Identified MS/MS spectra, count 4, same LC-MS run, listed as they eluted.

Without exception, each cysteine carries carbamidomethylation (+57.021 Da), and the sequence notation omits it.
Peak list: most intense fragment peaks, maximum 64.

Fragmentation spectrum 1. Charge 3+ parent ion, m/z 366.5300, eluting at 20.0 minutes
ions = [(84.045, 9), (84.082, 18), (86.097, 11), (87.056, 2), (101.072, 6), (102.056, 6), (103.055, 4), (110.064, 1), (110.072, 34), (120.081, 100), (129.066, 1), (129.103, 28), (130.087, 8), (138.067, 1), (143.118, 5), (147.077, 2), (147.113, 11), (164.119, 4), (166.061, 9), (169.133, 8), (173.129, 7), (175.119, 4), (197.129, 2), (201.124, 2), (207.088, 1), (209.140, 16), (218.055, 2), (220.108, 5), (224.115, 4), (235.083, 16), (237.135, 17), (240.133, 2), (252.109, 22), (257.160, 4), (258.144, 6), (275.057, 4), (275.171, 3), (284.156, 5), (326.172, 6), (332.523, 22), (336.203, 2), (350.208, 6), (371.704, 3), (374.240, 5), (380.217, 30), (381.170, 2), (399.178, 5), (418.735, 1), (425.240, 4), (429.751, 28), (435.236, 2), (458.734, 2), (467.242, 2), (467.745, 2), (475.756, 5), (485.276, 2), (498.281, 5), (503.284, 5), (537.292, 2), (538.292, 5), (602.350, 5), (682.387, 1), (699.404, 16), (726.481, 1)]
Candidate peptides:
1. FNHPVEVQK (confidence 99%)
Chemical formula: C50H76N14O14
Calculated mass: 1096.5665 Da
Precursor mass error: +1.5 ppm
Matched intensity: 53%
Species: Homo sapiens
Neutral mass: 1096.568 Da
Peak labels: 147.113 = y1; 275.171 = y2; 374.240 = y3; 503.284 = y4; 602.350 = y5; 699.404 = y6; 350.208 = y6^2; 418.735 = y7^2; 475.756 = y8^2; 399.178 = b3; 129.103 = y1-H2O; 130.087 = y1-NH3; 257.160 = y2-H2O; 258.144 = y2-NH3; 485.276 = y4-H2O; 381.170 = b3-H2O; 326.172 = PVE internal; 425.240 = PVEV internal; 84.045 = imm E-H2O; 84.082 = imm K-NH3; 87.056 = imm N; 101.072 = imm Q; 102.056 = imm E; 110.072 = imm H; 120.081 = imm F

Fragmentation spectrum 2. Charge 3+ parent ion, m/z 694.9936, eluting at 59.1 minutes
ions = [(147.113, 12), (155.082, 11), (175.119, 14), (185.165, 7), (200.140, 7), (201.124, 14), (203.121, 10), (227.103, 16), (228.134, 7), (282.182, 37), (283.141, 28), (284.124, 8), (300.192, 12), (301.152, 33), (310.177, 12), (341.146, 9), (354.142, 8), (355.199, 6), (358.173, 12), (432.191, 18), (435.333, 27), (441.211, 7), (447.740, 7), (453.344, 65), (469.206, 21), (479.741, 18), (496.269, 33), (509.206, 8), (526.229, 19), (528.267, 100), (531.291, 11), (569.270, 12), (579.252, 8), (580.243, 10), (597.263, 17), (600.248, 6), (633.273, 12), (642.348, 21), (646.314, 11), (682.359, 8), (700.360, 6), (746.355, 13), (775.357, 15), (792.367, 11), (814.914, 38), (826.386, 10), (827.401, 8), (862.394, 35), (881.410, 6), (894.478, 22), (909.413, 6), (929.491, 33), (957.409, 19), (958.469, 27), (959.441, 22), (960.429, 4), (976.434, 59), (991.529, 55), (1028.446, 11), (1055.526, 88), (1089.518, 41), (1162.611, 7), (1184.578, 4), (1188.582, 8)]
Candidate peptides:
1. ATQMPEGGQGAPPM[Oxidation]YQLYK (confidence 90%)
Chemical formula: C91H139N23O29S2
Calculated mass: 2081.9550 Da
Precursor mass error: +1.9 ppm
Matched intensity: 47%
Species: Homo sapiens
Neutral mass: 2081.959 Da
Peak labels: 147.113 = y1; 310.177 = y2; 958.469 = y7; 479.741 = y7^2; 1055.526 = y8; 528.267 = y8^2; 826.386 = y15^2; 301.152 = b3; 432.191 = b4; 957.409 = b10; 1028.446 = b11; 894.478 = y7-CH4SO; 447.740 = y7-CH4SO^2; 991.529 = y8-CH4SO; 496.269 = y8-CH4SO^2; 155.082 = b2-H2O; 283.141 = b3-H2O; 284.124 = b3-NH3; 341.146 = PEGG internal; 469.206 = PEGGQ internal; 526.229 = PEGGQG internal; 633.273 = PPM[Oxidation]YQ internal; 746.355 = PPM[Oxidation]YQL internal
Further peaks fit a co-eluting peptide: LSVLNSEDELNR (2+, m/z 694.86): 175.119 = y1; 201.124 = b2; 300.192 = b3; 531.291 = y4; 646.314 = y5; 775.357 = y6; 862.394 = y7; 976.434 = y8; 1089.518 = y9; 1188.582 = y10

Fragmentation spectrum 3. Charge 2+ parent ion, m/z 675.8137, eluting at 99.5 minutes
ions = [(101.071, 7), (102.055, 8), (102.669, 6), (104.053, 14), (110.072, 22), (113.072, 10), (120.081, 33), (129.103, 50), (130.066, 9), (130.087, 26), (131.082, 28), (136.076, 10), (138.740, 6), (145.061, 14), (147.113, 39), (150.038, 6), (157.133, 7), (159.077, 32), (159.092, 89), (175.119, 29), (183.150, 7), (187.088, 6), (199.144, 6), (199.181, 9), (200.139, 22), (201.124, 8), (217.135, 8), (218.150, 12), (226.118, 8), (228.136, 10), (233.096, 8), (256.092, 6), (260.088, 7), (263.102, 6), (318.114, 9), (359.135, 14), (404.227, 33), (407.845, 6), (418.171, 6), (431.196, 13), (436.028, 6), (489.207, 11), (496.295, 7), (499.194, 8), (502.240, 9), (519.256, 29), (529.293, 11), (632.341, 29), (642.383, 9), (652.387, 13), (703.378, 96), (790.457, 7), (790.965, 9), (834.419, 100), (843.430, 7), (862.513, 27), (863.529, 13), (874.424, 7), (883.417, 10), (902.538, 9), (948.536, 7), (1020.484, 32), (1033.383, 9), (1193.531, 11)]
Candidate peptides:
1. ASN[Deamidated]GWMALDWAK (confidence 99%)
Chemical formula: C61H87N15O18S
Calculated mass: 1349.6074 Da
Precursor mass error: +4.0 ppm
Matched intensity: 59%
Species: Homo sapiens
Neutral mass: 1349.613 Da
Peak labels: 147.113 = y1; 218.150 = y2; 404.227 = y3; 519.256 = y4; 632.341 = y5; 703.378 = y6; 834.419 = y7; 159.077 = b2; 129.103 = y1-H2O; 130.087 = y1-NH3; 200.139 = y2-H2O; 201.124 = y2-NH3; 502.240 = y8-NH3^2; 256.092 = b3-H2O; 499.194 = b5-H2O; 131.082 = a2; 260.088 = SN[Deamidated]G internal; 359.135 = N[Deamidated]GW internal; 431.196 = MALD internal; 104.053 = imm M; 159.092 = imm W

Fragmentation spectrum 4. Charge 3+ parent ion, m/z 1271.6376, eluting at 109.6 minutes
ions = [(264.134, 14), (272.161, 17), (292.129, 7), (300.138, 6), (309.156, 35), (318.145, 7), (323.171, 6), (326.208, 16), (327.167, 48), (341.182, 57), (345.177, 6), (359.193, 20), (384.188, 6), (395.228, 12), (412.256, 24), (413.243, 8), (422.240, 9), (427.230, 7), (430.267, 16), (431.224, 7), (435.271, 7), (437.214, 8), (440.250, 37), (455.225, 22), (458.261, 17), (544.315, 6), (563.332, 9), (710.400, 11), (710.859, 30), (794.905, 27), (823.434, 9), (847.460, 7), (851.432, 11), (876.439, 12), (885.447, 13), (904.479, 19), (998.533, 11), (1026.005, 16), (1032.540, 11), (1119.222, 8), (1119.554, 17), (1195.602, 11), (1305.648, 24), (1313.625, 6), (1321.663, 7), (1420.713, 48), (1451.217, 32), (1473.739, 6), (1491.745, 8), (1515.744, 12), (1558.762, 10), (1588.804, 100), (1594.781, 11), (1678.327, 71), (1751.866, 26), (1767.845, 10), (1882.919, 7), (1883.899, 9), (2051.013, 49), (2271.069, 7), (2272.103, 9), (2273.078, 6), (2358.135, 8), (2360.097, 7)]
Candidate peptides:
1. TGLSVPAASGAPYGLLSGYPAMYPAPQYQGHFQLFR (confidence 99%)
Chemical formula: C178H258N44O48S
Calculated mass: 3811.8821 Da
Precursor mass error: +2.3 ppm
Matched intensity: 73%
Species: Homo sapiens
Neutral mass: 3811.891 Da
Peak labels: 435.271 = y3; 563.332 = y4; 710.400 = y5; 847.460 = y6; 904.479 = y7; 1032.540 = y8; 1195.602 = y9; 1420.713 = y11; 710.859 = y11^2; 1491.745 = y12; 1588.804 = y13; 794.905 = y13^2; 1751.866 = y14; 876.439 = y14^2; 1882.919 = y15; 2051.013 = y17; 1026.005 = y17^2; 2271.069 = y19; 2358.135 = y20; 1451.217 = y25^2; 1558.762 = y28^2; 1678.327 = y31^2; 272.161 = b3; 359.193 = b4; 458.261 = b5; 341.182 = b4-H2O; 440.250 = b5-H2O; 823.434 = b10-H2O; 430.267 = a5; 264.134 = QY-CO internal; 292.129 = QY internal; 300.138 = PAM internal; 318.145 = PYG internal; 327.167 = PAAS internal; 384.188 = PAASG internal; 455.225 = PAASGA internal; 544.315 = PYGLL internal

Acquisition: Sample origin: Homo sapiens. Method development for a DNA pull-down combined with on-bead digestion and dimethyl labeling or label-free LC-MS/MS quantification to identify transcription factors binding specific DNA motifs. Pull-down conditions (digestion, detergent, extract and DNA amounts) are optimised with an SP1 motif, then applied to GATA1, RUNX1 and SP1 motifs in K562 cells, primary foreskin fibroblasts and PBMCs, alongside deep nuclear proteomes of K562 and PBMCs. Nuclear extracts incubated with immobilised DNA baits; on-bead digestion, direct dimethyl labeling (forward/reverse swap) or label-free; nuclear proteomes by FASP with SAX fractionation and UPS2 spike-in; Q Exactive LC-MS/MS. Conditions of this sample: treatment: SP1 motif DNA; method: label-free. Proteins were digested with trypsin. The fragments were produced by HCD.